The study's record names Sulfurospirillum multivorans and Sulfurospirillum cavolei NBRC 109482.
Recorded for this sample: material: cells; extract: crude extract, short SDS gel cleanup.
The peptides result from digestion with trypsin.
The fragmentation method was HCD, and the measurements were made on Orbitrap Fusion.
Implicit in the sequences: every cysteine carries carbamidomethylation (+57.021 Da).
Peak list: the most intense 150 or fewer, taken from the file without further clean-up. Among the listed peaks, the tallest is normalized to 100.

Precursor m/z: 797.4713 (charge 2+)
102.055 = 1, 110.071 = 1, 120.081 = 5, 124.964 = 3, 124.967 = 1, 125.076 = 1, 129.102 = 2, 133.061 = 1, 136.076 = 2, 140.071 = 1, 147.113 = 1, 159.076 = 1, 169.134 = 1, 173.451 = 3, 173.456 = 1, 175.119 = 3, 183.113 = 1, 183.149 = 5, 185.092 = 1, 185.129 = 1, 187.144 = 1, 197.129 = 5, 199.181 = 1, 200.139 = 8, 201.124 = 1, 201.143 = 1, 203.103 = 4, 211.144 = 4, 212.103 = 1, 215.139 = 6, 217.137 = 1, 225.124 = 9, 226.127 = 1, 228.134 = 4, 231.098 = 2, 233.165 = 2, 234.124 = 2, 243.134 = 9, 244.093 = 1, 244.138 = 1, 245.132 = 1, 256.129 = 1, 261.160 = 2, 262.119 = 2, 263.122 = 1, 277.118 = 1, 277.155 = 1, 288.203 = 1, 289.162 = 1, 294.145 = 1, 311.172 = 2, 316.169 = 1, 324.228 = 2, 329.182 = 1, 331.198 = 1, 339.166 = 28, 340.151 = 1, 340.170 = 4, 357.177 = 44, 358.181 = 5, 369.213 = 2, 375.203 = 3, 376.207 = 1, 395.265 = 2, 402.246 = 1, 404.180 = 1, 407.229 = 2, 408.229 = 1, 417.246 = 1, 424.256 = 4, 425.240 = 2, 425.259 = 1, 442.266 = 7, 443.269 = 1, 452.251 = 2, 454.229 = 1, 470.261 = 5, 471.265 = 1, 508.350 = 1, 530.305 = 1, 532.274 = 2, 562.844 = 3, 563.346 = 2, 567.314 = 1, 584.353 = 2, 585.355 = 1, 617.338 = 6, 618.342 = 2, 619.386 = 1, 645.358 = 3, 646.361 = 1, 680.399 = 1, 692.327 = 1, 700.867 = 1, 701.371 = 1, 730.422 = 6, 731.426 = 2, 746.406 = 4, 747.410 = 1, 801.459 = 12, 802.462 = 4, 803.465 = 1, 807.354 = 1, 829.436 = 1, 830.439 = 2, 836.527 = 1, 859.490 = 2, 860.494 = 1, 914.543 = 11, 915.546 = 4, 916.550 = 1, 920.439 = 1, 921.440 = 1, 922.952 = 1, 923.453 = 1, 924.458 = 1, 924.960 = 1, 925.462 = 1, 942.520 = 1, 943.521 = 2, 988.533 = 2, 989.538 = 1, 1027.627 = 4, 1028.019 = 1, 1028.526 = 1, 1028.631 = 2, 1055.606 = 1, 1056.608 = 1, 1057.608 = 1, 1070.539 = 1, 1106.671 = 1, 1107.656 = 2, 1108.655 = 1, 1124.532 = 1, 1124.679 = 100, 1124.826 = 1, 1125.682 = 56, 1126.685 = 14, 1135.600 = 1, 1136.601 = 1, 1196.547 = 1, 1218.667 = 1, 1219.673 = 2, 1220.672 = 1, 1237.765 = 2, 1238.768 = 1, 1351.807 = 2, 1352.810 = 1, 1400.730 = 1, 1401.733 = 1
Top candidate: ELNIPIIALSQLNR
Confidence: 0.99
Mods: none; Formula: C71H124N20O21; Theoretical neutral mass: 1592.9250 Da; Precursor mass error: +1.9 ppm; Matched intensity: 77%; Backbone bonds with an ion: 12 of 13; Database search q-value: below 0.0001; From protein: Replicative DNA helicase (SMUL_2232, A0AA86E099); Neutral mass: 1592.928 Da; Order not fixed by the main ion series: E1-L2
Fragment ions: 1124.679 y_10, 1125.682 y_10 13C, 357.177 b_3, 339.166 b_3-H2O, 1126.685 y_10 13C2, 801.459 y_7, 914.543 y_8, 243.134 b_2, 225.124 b_2-H2O, 200.139 int LN-CO, 442.266 a_4, 617.338 y_5, 730.422 y_6, 215.139 a_2, 358.181 b_3 13C, 470.261 b_4, 183.149 int IP-CO, 915.546 y_8 13C, 211.144 int IP, 228.134 int LN, 340.170 b_3-H2O 13C, 1027.627 y_9, 802.462 y_7 13C, 562.844 y_10++, 175.119 y_1, 1237.765 y_11, 1351.807 y_12, 395.265 int PIIA, 324.228 int IPI, 1107.656 y_10-NH3, 452.251 b_4-H2O, 1028.631 y_9 13C, 731.426 y_6 13C, 563.346 y_10++ 13C, 618.342 y_5 13C, 1238.768 y_11 13C, 530.305 y_4, 1352.810 y_12 13C, 289.162 y_2, 183.113 int LS-H2O, 443.269 a_4 13C, 329.182 a_3, 508.350 int PIIAL, 402.246 y_3, 1108.655 y_10-NH3 13C, 1106.671 y_10-H2O, 567.314 b_5, 471.265 b_4 13C, 201.124 int LS, 185.129 int IA, 916.550 y_8 13C2, 680.399 b_6, 619.386 y_11++, 244.138 b_2 13C, 226.127 b_2-H2O 13C, 102.055 a_1, 201.143 int LN-CO 13C, 340.151 b_3-NH3, 803.465 y_7 13C2